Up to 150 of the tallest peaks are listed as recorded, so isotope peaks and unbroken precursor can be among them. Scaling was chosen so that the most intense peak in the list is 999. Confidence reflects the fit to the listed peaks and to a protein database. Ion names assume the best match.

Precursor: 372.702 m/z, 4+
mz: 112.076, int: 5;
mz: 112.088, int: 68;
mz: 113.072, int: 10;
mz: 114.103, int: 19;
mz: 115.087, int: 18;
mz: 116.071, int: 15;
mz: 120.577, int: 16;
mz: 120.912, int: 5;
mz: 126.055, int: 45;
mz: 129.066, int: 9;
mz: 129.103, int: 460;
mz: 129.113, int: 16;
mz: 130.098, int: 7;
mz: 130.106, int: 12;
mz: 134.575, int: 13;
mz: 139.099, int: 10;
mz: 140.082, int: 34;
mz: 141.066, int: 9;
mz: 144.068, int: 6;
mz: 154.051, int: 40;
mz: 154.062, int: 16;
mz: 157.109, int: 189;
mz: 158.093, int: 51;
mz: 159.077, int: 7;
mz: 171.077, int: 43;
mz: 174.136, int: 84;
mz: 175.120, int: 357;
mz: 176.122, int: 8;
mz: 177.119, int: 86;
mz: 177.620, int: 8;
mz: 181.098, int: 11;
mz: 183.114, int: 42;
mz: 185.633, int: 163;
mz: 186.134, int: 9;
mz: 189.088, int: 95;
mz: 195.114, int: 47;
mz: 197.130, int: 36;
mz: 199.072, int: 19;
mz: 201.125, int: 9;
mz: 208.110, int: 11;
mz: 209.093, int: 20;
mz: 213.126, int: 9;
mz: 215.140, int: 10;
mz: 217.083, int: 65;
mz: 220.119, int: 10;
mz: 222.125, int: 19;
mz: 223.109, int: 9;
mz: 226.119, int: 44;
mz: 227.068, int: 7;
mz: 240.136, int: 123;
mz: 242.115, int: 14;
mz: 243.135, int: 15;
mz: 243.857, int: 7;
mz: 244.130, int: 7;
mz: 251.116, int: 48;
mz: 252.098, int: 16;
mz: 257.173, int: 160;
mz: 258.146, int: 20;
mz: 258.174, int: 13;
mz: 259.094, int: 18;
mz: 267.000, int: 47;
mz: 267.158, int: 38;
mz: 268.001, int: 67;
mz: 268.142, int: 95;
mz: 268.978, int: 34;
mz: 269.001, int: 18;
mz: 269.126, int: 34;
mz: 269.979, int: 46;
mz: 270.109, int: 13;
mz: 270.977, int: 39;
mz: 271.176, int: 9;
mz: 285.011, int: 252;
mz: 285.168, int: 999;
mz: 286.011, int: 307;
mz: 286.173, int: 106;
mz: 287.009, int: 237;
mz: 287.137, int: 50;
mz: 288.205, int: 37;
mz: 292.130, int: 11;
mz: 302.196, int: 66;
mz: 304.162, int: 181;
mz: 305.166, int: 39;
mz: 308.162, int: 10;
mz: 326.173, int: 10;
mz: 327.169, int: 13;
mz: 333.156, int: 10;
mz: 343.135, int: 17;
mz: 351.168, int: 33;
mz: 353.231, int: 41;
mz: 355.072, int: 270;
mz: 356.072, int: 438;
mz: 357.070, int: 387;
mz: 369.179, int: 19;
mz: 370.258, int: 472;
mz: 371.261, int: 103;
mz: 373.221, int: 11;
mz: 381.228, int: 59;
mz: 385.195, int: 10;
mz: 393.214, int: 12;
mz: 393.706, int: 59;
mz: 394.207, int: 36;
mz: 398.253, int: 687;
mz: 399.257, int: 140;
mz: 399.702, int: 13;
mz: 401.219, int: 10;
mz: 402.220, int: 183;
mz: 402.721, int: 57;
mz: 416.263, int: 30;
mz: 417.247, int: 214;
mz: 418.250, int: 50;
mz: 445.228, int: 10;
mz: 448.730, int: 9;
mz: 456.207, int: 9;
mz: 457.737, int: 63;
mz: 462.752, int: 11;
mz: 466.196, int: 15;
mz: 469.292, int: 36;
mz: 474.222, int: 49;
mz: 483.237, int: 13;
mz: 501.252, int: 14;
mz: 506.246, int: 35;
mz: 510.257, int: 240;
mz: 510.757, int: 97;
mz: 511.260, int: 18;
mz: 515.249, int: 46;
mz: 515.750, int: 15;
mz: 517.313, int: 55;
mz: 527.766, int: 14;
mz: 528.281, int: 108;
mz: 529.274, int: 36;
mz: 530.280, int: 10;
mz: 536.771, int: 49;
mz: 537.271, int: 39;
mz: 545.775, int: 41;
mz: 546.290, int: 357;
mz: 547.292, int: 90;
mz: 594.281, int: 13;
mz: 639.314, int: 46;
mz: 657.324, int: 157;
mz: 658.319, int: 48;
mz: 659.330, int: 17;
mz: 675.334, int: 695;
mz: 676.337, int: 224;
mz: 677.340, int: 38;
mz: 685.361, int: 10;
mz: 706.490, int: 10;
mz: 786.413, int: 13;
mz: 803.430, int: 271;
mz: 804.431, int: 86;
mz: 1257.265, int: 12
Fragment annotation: 175.120 (y1 +R); 304.162 (y2 +E); 417.247 (y3 +I); 546.290 (y4 +E); 675.334 (y5 +E); 803.430 (y6 +K); 402.220 (y6^2); 510.257 (y8^2 +SE); 545.775 (y9^2 +A); 285.168 (b2 +RQ); 398.253 (b3 +I); 469.292 (b4 +A); 685.361 (b6 +SE); 157.109 (y1-H2O); 158.093 (y1-NH3); 287.137 (y2-NH3); 528.281 (y4-H2O); 657.324 (y5-H2O); 393.214 (y6-H2O^2); 393.706 (y6-NH3^2); 457.737 (y7-H2O^2); 501.252 (y8-H2O^2); 536.771 (y9-H2O^2); 267.158 (b2-H2O); 268.142 (b2-NH3); 134.575 (b2-NH3^2); 381.228 (b3-NH3); 462.752 (b8-H2O^2); 527.766 (b9-NH3^2); 129.113 (a1); 257.173 (a2); 370.258 (a3); 141.066 (internal-AS-H2O); 159.077 (internal-AS); 189.088 (internal-SE-CO); 199.072 (internal-SE-H2O); 215.140 (internal-EI-CO); 217.083 (internal-SE); 240.136 (internal-EK-H2O); 243.135 (internal-EI); 258.146 (internal-EK); 259.094 (internal-EE); 474.222 (internal-SEKE); 112.088 (Imm-R-NH3); 176.122 (y1 13C); 258.174 (a2 13C); 286.173 (b2 13C); 305.166 (y2 13C); 371.261 (a3 13C); 394.207 (y6-NH3^2 13C); 399.257 (b3 13C); 402.721 (y6^2 13C); 418.250 (y3 13C); 510.757 (y8^2 13C); 511.260 (y8^2 13C2); 537.271 (y9-H2O^2 13C); 547.292 (y4 13C); 676.337 (y5 13C); 677.340 (y5 13C2); 804.431 (y6 13C)
Putative peptide: RQIASEKEEIER
Confidence: 99%
PTMs: none
Matched intensity: 63%
Bond coverage: 9 of 11
From protein: RalA-binding protein 1 (RALBP1, Q15311)
Location: 505-516
Protein's organism: Homo sapiens

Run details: Sampled organism(s): Homo sapiens. Proteins were digested with trypsin. Fragmentation was done with HCD.